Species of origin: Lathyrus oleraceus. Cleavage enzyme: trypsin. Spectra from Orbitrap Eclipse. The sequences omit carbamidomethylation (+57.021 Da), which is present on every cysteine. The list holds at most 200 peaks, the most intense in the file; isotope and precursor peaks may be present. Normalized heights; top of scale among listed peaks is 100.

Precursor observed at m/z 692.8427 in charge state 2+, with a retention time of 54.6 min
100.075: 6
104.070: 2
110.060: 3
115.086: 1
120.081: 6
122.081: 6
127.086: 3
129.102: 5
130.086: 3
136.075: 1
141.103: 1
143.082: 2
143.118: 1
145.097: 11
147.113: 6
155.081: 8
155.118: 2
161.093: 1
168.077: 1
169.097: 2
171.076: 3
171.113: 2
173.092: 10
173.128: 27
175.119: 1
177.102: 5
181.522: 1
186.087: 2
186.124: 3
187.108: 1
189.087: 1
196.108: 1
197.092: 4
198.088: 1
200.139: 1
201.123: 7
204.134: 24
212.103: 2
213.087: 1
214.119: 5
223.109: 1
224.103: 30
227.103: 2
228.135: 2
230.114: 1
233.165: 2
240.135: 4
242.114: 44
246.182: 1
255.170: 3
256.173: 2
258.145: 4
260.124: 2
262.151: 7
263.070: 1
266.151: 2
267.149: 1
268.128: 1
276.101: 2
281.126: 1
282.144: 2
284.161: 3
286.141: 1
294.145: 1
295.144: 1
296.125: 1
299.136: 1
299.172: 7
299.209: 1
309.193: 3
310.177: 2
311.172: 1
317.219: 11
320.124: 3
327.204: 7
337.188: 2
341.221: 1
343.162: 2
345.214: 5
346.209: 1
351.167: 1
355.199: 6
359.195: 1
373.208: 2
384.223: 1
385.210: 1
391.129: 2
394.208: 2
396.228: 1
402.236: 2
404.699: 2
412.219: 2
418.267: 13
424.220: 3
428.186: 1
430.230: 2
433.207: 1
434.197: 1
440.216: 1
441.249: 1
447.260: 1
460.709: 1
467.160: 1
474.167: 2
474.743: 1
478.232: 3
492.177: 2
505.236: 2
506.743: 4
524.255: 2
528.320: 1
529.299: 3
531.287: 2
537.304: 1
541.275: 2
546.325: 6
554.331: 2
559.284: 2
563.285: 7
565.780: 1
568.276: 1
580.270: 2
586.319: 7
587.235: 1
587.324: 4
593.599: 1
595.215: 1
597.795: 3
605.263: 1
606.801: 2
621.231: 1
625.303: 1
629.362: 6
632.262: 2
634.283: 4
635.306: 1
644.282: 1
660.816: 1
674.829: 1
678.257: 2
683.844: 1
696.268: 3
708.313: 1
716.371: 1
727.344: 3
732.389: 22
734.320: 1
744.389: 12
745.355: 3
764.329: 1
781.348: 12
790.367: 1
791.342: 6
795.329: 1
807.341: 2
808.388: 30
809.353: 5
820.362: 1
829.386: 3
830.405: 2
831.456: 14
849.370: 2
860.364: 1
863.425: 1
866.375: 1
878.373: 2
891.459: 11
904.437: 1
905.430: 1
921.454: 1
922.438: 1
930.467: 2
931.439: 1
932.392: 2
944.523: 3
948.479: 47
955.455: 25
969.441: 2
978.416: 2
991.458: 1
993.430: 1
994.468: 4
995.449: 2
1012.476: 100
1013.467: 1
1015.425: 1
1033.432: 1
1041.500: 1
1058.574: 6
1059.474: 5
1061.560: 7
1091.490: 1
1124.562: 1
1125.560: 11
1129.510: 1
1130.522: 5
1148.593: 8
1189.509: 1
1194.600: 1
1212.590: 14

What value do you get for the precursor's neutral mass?
The expression (m/z − 1.00728) × 2 evaluates to 1383.671 Da.

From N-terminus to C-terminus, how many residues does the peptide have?
It has 13 residues.

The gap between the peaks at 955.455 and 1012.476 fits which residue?
The gap amounts to 57.021; the matching residue is glycine (G) at residue mass 57.021.

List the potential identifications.
ATSLGFDM[Oxidation]QTLGK [0.99]

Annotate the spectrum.
  120.081 Imm-F
  129.102 y1-18
  130.086 y1-17
  143.118 internal-LG-28
  145.097 a2
  147.113 y1
  155.081 b2-18
  161.093 internal-TS-28
  171.076 internal-TS-18
  171.113 internal-LG
  173.092 b2
  173.128 internal-SL-28
  186.124 y2-18
  187.108 y2-17
  189.087 internal-TS
  201.123 internal-SL
  204.134 y2
  212.103 internal-QT-18
  230.114 internal-QT
  240.135 internal-SLG-18
  242.114 b3-18
  258.145 internal-SLG
  260.124 b3
  263.070 internal-DM[Oxidation]
  276.101 internal-M[Oxidation]Q
  299.209 y3-18
  317.219 y3
  320.124 internal-GFD
  345.214 a4
  355.199 b4-18
  359.195 internal-TSLG
  373.208 b4
  391.129 internal-DM[Oxidation]Q
  402.236 a5
  404.699 y7(2+)
  412.219 b5-18
  418.267 y4
  430.230 b5
  433.207 internal-LGFD
  467.160 internal-GFDM[Oxidation]
  474.743 y9-64(2+)
  478.232 y8(2+)
  492.177 internal-DM[Oxidation]QT
  506.743 y9(2+)
  528.320 y5-18
  529.299 y5-17
  531.287 y10-64(2+)
  546.325 y5
  559.284 b6-18
  563.285 y10(2+)
  597.795 y11-18(2+)
  606.801 y11(2+)
  629.362 y6-64
  683.844 p-18(2+)
  744.389 y7-64
  808.388 y7
  891.459 y8-64
  948.479 y9-64
  955.455 y8
  994.468 y9-18
  995.449 y9-17
  1012.476 y9
  1061.560 y10-64
  1125.560 y10
  1148.593 y11-64
  1212.590 y11

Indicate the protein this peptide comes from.
AIG1-type G domain-containing protein (KIW84_050072, A0A9D4WIU8, Pisum sativum), residues 980 to 992.

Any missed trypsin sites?
The peptide contains none.

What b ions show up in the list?
b2, b3, b4 and b5.

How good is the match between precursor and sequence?
Error in ppm: +0.3 (calculated m/z 692.8425).